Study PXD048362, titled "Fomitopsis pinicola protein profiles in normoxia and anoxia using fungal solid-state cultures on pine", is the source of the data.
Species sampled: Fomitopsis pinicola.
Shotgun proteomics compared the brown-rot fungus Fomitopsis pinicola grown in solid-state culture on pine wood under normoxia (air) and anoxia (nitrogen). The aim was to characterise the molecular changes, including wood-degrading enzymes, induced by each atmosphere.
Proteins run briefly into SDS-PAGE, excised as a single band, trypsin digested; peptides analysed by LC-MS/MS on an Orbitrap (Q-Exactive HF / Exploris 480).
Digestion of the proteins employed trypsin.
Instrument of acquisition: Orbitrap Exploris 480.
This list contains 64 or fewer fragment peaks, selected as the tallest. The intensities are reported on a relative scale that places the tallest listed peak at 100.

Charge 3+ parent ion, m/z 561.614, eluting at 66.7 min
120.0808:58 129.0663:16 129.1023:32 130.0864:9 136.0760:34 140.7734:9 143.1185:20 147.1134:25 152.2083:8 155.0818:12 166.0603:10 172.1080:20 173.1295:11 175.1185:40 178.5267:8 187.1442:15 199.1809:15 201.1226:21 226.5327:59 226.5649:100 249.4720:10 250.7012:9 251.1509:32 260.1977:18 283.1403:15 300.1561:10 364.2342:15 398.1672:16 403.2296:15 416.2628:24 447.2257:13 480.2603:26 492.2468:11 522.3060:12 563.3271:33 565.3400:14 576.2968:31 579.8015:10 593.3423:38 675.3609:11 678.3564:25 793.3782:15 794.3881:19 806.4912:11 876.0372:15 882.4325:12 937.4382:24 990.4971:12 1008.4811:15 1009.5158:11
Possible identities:
- KNWFVAGSDDFQLR (prob. 99%)
PTMs: none | Chemical formula: C77H111N21O22 | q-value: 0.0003 | Precursor neutral mass: 1681.820 Da | Order not fixed by the main ion series: K1-F4, G7-S8, Q12-L13
Fragment assignments: 175.1185 = y1 | 416.2628 = y3 | 563.3271 = y4 | 678.3564 = y5 | 793.3782 = y6 | 937.4382 = y8 | 1008.4811 = y9 | 576.2968 = b4 | 675.3609 = b5 | 120.0808 = immonium F
Likely co-fragmented peptide: IHISAAPGQDALFVIK (3+), giving 147.1134 = y1 | 251.1509 = b2 | 260.1977 = y2 | 364.2342 = b3 | 522.3060 = b5 | 593.3423 = b6 | 990.4971 = b10